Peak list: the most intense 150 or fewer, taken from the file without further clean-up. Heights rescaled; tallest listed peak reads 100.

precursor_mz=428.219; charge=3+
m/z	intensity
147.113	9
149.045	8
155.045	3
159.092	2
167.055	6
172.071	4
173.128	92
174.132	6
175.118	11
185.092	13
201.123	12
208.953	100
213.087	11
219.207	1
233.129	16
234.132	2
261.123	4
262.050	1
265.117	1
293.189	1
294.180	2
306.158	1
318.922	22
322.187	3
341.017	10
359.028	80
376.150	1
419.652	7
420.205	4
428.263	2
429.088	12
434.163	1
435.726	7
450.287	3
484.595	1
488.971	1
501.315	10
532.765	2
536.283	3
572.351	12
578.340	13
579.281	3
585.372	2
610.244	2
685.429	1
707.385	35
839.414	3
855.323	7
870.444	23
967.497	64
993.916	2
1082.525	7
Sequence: SLDPYEQFRK
ID confidence: very strong
Calculated monoisotopic mass: 1281.6354 Da
Intensity explained: 49%
Cleavages seen: 6 of 9
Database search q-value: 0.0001
Protein match: CID domain-containing protein (tag-65, G5ED97)
Species: Caenorhabditis elegans
Neutral mass: 1281.635 Da
Residues the ladder does not order: S1-L2, Q7-R9
Peak labels: {"147.113": "y1", "578.340": "y4", "707.385": "y5", "870.444": "y6", "435.726": "y6 2+", "967.497": "y7", "1082.525": "y8", "201.123": "b2", "532.765": "y8-H2O 2+", "173.128": "a2", "185.092": "internal-DP-CO", "213.087": "internal-DP", "233.129": "internal-PY-CO", "261.123": "internal-PY", "376.150": "internal-DPY", "174.132": "a2 isotope", "234.132": "internal-PY-CO isotope"}

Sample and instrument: This sample is of Caenorhabditis elegans origin. Recorded for this sample: material: whole worm lysate, RNA bait pulldown; time: gravid adult; medium: NGM plates with E. coli HB101. The protease used was trypsin. The peptides were measured on Q Exactive. Fragment m/z values are singly charged equivalents where a charge could be assigned, and as recorded otherwise.